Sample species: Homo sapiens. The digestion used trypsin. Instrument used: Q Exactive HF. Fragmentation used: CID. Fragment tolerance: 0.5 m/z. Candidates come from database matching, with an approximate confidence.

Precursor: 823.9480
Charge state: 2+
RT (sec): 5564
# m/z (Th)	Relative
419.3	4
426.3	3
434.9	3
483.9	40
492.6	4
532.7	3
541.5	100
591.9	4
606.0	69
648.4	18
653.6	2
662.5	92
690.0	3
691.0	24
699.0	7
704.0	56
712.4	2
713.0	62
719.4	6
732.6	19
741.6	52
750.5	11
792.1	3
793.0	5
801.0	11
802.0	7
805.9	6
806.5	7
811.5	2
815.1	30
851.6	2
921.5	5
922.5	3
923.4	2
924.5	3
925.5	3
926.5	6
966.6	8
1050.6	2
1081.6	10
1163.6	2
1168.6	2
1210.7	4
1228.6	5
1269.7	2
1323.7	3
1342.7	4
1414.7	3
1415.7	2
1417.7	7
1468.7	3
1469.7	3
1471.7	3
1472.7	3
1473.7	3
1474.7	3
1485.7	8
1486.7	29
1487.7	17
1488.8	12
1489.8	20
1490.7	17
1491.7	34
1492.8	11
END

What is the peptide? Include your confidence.
(+304.21)-NK(+304.21)DDELTGF [99%]

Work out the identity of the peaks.
y8 at 1228.6; b2 at 851.6; b3 at 966.6; b4 at 1081.6; b4++ at 541.5; b6 at 1323.7; b6++ at 662.5; b7++ at 713.0; b8++ at 741.6; b8-H2O++ at 732.6; b5++ or y8-H2O++ at 606.0; precursor-H2O++ at 815.1

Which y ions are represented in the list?
y8.

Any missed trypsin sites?
Yes; the enzyme missed 1, after K2.

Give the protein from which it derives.
Cystatin-A (CSTA, P01040), residues 90 to 98.

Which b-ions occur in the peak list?
b2, b3, b4, b6, b7 and b8.